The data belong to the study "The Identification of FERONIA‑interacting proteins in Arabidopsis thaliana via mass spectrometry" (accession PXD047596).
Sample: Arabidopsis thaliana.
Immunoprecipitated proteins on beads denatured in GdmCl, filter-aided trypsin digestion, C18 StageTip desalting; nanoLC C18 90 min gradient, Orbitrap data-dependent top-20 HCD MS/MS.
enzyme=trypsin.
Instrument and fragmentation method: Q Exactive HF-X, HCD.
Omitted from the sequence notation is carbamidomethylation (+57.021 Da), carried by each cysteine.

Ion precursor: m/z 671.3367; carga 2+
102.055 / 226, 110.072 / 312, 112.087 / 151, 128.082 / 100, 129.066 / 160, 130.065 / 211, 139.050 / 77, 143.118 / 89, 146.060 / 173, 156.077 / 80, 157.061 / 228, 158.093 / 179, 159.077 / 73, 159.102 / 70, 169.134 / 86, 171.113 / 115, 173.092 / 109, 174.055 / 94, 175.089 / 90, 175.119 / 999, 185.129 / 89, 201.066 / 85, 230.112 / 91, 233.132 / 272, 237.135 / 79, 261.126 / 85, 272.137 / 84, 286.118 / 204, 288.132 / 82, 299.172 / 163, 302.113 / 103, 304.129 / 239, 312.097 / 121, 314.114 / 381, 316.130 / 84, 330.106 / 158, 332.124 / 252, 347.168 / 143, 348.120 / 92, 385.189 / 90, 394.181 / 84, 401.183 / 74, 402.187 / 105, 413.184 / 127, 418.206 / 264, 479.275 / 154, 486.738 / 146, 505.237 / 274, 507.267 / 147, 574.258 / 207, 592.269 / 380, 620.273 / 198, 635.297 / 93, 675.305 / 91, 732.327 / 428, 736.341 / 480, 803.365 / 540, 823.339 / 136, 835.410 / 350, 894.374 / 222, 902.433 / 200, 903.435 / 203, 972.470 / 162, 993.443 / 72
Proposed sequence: LANAHVTATCGAR [confident]
Mods: only the fixed ones
Chemical formula: C54H92N20O18S
Calculated mass: 1340.6619 Da
Precursor error: -2.3 ppm
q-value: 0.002
Precursor neutral mass: 1340.659 Da
Residues the ladder does not order: L1-A2, A8-A12
Marked peaks:
H immonium	110.072
R-NH3 immonium	112.087
y1-NH3	158.093
y1	175.119
b2	185.129
b3	299.172
internal ANAH	394.181
y8²⁺	418.206
a5	479.275
y9²⁺	486.738
b5	507.267
y6	635.297
y7	736.341
y8	835.410
y9	972.470